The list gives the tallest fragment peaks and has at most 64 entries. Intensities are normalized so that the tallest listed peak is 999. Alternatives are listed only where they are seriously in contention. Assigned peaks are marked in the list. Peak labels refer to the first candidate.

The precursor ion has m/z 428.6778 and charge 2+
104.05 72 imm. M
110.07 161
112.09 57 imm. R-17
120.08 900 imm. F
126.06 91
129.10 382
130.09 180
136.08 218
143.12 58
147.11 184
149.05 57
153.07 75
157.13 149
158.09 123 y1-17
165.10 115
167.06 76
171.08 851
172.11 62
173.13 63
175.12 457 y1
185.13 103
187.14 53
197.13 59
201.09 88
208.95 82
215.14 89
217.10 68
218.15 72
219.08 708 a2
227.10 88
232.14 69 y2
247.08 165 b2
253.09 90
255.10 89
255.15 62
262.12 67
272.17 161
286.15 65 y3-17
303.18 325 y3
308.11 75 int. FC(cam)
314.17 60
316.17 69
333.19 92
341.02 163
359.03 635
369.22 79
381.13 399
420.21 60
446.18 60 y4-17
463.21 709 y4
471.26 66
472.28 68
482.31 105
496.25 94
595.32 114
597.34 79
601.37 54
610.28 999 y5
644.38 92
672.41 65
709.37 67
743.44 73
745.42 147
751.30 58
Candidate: DMFC(cam)AGR (confidence 99%)
Mods: carbamidomethylation on C4
Molecular formula: C34H53N11O11S2
Intensity explained: 42%
Backbone bonds with an ion: 5 of 6
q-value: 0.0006
Neutral mass: 855.341 Da
Residues the ladder does not order: D1-M2

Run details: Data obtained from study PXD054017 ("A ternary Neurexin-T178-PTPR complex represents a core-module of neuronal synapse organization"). Species listed for the study: Mus musculus and Rattus norvegicus. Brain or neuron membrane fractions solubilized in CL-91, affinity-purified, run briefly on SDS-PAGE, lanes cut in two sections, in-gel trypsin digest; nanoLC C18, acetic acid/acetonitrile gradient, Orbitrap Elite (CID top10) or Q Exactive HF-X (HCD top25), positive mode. The protease used was trypsin. MS/MS fragmentation: HCD.